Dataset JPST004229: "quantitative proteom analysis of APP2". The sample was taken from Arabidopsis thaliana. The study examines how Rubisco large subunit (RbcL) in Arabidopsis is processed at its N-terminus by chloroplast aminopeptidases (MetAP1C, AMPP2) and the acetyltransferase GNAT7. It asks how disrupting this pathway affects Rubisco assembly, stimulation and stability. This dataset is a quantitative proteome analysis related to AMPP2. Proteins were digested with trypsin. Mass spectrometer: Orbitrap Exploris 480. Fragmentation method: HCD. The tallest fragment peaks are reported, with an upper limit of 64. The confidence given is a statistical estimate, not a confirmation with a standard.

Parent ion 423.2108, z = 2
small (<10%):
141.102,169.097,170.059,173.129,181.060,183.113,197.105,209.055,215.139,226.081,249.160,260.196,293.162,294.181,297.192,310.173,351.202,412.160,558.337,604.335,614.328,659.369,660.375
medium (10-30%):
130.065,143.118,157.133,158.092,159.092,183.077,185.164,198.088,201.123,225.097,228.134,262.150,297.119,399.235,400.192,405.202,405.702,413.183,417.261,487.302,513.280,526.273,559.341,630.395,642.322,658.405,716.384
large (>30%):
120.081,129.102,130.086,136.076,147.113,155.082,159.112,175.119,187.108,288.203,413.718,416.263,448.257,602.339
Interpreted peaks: 147.113 -> y1, 294.181 -> y2, 351.202 -> y3, 448.257 -> y4, 183.077 -> b2, 297.119 -> b3, 129.102 -> y1-18, 130.086 -> y1-17, 155.082 -> a2, 120.081 -> imm(F)
Leading candidate: (pyro)-QANTPGFK
Certainty: firm
Other contenders: none in contention
Modifications: cyclisation to pyroglutamate on the N-terminus; Elemental formula: C38H56N10O12; Calculated mass: 844.4079 Da; Share of listed intensity explained: 29%; Cleavages seen: 6 of 7; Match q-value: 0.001; Observed mass: 844.407 Da; Residues whose order the peaks leave open: Q1-A2